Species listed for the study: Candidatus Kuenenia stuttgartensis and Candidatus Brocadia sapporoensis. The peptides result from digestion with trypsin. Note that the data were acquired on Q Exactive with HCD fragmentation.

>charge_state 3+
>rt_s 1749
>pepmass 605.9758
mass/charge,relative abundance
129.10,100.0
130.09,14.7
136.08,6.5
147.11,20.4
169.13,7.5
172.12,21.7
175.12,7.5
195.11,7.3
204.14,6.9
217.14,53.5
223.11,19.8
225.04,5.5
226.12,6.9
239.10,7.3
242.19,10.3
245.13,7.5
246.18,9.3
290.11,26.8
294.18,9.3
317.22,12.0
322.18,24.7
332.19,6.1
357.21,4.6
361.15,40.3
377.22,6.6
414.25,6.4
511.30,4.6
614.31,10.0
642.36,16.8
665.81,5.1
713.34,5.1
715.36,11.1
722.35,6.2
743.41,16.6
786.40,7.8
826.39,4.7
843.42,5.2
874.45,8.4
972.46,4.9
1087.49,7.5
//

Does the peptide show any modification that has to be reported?
No reportable modification.

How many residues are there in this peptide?
Residues: 16.

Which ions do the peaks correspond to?
147.11 -> y1 +K | 317.22 -> y3 +GL | 511.30 -> y5 +GH | 614.31 -> y6 +C | 715.36 -> y7 +T | 843.42 -> y8 +Q | 972.46 -> y9 +E | 1087.49 -> y10 +D | 665.81 -> y12^2+ +DK | 722.35 -> y13^2+ +I | 786.40 -> y14^2+ +K | 245.13 -> b2 +ML | 129.10 -> y1-H2O | 130.09 -> y1-NH3 | 242.19 -> y2-H2O | 826.39 -> y8-NH3 | 713.34 -> y13-H2O^2+ | 217.14 -> a2 | 357.21 -> internal KID

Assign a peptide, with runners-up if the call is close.
MLKIDKDEQTCGHGLK, probability 0.99

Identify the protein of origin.
Rhamnogalacturonan lyase domain-containing protein (kustd1713, Q1PZE4, Kuenenia stuttgartiensis), residues 64 to 79; number of other genes with the same peptide: 1.

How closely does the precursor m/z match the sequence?
By calculation the m/z is 605.9746, which means an error of +2.0 ppm.